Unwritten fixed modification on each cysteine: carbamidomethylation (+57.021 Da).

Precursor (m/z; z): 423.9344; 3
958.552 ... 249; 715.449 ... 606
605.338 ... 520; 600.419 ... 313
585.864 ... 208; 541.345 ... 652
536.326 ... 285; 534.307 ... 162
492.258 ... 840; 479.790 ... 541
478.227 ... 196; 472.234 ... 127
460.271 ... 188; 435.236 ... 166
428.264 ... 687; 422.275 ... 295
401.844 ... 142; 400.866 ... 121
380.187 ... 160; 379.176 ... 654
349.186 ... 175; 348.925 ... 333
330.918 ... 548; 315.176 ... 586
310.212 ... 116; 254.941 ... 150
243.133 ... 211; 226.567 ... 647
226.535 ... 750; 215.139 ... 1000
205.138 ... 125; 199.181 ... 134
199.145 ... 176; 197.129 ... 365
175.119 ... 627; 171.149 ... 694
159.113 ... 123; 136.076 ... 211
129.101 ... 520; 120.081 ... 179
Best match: VVLDKDALLKR, 0.99
Chemical formula: C57H104N16O16
Explained intensity: 27%
From protein: NAD-binding protein (FOMPIDRAFT_135765, S8E9E2)
Residues: 242-252
Measured neutral mass: 1268.781 Da
Peak annotations: 171.149 a2+ | 175.119 y1+ | 715.449 y6+ | 479.790 y8++ | 600.419 y5+ | 422.275 y7++ | 536.326 y9++ | 958.552 y8+ | 585.864 y10++ | 199.145 b2+

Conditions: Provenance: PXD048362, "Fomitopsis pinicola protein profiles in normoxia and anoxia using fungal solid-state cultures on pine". The sample originates from Fomitopsis pinicola. The protein sample was treated with trypsin for digestion. The peptides were measured on Orbitrap Exploris 480.